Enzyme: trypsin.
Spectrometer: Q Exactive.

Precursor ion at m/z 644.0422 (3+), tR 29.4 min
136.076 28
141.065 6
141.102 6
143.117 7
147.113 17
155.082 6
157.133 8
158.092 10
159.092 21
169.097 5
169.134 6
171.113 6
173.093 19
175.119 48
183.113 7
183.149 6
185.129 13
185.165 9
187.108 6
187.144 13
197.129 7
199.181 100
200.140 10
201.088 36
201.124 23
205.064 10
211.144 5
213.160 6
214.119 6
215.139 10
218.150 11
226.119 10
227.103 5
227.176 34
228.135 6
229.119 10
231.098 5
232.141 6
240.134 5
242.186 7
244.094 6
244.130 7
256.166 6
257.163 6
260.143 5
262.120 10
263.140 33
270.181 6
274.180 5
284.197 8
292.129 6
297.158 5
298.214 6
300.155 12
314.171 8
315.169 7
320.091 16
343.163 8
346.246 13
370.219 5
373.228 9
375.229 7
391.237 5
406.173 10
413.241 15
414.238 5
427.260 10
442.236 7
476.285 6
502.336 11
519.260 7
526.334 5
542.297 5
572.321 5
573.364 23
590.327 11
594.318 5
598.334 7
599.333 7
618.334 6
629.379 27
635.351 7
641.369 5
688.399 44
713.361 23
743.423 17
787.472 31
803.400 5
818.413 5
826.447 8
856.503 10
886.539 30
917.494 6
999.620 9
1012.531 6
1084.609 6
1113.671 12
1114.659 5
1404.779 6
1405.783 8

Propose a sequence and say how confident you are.
- LIAEVSGFNIVVGEGVKAK: 99%

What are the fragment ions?
- y1, 147.113
- y2, 218.150
- y3, 346.246
- y5, 502.336
- y7, 688.399
- y8, 787.472
- y9, 886.539
- y10, 999.620
- y11, 1113.671
- y14, 1404.779
- b2, 227.176
- b3, 298.214
- b4, 427.260
- y2-H2O, 200.140
- y2-NH3, 201.124
- y15-H2O++, 743.423
- a2, 199.181
- int. VSG-H2O, 226.119
- int. GEG, 244.094
- int. VSG, 244.130
- int. VVG, 256.166
- int. SGF, 292.129
- int. AEV, 300.155
- int. IAE, 314.171
- int. VGEG, 343.163
- int. SGFN, 406.173
- int. IAEV, 413.241
- int. EGVK, 414.238
- y14 M+1, 1405.783